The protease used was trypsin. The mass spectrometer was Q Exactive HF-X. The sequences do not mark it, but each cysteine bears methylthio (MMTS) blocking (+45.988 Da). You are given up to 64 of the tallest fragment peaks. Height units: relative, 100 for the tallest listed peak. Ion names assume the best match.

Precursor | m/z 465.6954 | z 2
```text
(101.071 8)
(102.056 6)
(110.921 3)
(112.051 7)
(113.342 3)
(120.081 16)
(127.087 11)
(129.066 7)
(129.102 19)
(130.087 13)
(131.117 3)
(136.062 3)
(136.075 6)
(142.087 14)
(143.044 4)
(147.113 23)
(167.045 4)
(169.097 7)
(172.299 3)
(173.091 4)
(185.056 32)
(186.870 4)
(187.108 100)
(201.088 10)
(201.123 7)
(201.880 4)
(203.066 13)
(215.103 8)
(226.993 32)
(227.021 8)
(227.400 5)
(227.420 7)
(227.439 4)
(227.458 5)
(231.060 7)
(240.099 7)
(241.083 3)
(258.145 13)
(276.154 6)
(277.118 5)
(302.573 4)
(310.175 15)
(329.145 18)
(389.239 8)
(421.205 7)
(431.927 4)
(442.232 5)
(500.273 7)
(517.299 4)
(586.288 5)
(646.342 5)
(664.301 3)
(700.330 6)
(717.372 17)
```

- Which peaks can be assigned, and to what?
  - 102.056: immonium E
- 120.081: immonium F
- 129.102: y1-H2O
- 130.087: y1-NH3
- 136.075: immonium Y
- 147.113: y1
- 203.066: a2
- 231.060: b2
- 310.175: y2
- 421.205: y3-H2O
- 586.288: y4
- 700.330: y6

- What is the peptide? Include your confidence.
  1) DDGGFEYK: very strong

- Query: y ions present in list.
  y1, y2, y4 and y6.

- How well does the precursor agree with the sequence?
  Expected m/z 465.6956; deviation -0.5 ppm.

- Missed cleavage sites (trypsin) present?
  Count: 0.